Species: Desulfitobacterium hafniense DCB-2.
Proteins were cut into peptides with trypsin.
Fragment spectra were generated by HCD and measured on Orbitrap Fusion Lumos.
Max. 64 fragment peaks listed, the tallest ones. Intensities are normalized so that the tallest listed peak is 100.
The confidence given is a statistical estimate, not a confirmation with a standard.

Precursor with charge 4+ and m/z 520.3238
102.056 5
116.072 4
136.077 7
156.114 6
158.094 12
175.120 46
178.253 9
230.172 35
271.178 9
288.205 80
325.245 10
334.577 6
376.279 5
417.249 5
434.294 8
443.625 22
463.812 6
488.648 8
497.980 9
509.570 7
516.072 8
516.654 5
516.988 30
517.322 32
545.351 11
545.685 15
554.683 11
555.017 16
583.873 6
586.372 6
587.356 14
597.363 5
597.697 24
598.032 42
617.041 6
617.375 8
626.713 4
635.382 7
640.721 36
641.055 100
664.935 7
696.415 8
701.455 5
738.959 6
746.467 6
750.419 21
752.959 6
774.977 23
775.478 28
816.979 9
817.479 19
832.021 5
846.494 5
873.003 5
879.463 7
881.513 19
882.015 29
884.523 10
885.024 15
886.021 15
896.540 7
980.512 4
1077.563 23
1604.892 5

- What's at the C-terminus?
  R = arginine.

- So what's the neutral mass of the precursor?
  That works out to 2077.266 Da: (m/z − 1.00728) × 4.

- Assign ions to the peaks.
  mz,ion
175.120,y1
288.205,y2
417.249,y3
587.356,y5
750.419,y6
879.463,y7
980.512,y8
1077.563,y9
896.540,y11++
598.032,y11+++
334.577,b3+++
664.935,b6++
443.625,b6+++
746.467,b7++
497.980,b7+++
774.977,b8++
516.988,b8+++
554.683,b9+++
597.697,b10+++
158.094,y1-NH3
271.178,y2-NH3
516.072,precursor-NH3++++
102.056,Imm-E
136.077,Imm-Y
230.172,intact tag
517.322,b8+++ 13C
555.017,b9+++ 13C
775.478,b8++ 13C

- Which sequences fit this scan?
  [+229.1629]-GK[+229.1629]K[+229.1629]PTEYGIQ[+0.9840]LR (0.99)

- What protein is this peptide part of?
  Small ribosomal subunit protein uS4 (rpsD, B8G1Z3), residues 48 to 59.

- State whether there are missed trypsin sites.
  The enzyme failed to cut after K2, giving a count of 1.